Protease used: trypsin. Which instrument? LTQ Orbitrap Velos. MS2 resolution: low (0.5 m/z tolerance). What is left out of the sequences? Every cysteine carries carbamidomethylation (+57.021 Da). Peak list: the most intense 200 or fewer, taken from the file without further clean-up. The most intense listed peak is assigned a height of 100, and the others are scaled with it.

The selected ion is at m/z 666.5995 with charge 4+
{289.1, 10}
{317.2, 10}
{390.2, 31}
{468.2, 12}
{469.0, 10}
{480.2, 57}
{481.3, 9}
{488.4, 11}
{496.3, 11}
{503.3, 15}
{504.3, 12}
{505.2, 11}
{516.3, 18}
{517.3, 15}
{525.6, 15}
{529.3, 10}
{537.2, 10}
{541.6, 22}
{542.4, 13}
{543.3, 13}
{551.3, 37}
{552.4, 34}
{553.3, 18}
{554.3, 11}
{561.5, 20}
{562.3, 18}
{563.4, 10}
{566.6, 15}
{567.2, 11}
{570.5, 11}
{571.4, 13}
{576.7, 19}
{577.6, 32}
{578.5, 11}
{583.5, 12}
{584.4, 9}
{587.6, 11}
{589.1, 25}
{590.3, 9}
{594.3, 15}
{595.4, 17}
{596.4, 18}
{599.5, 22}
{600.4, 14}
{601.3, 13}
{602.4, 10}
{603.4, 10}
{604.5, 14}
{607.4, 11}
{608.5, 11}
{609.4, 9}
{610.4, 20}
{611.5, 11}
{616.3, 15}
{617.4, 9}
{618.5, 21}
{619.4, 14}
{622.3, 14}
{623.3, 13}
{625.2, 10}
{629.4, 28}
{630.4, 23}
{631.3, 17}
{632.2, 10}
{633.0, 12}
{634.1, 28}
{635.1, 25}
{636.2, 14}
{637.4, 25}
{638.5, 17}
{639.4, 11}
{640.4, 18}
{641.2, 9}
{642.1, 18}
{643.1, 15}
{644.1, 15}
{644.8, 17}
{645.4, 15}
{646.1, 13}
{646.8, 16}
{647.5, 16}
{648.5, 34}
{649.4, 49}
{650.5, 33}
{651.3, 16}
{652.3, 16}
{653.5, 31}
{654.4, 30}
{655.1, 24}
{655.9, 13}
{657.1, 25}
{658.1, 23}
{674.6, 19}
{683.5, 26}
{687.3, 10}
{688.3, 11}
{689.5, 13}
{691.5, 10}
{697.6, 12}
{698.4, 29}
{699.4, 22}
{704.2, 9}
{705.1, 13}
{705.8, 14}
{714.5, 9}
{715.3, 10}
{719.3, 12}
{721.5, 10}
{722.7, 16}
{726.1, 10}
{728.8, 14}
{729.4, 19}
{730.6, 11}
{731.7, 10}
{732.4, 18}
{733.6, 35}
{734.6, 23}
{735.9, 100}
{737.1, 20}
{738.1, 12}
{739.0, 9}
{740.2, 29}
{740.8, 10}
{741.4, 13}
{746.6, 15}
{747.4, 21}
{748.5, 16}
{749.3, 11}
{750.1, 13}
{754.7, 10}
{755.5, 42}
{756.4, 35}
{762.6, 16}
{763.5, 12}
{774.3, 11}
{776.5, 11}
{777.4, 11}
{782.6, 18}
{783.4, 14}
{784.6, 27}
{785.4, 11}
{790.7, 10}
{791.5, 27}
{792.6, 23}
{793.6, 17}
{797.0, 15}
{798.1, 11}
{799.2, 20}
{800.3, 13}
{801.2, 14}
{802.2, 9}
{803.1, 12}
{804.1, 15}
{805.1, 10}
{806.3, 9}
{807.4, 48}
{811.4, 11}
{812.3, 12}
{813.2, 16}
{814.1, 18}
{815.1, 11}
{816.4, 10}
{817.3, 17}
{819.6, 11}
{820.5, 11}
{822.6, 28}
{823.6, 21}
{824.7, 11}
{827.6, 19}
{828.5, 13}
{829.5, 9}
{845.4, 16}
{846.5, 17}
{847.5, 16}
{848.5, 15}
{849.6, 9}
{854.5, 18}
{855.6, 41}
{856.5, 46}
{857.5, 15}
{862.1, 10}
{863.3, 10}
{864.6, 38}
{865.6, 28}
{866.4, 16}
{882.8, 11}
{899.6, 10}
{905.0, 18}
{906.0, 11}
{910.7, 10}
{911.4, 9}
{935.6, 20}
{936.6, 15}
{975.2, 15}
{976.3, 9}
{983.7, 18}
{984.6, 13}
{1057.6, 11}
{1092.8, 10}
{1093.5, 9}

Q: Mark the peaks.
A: y3 +AAR 317.2, y4 +Y 480.2, y5 +A 551.3, y7 +GF 755.5, y8 +T 856.5, b8 822.6, b11^2+ +IFA 577.6, y6 or y12^2+ 698.4, y4 M+1 481.3, y8 M+1 857.5

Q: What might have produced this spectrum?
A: ILGLKPTVIFADQTM[Oxidation]YTGFAYAAR, 0.99

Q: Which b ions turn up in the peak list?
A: b8 and b11.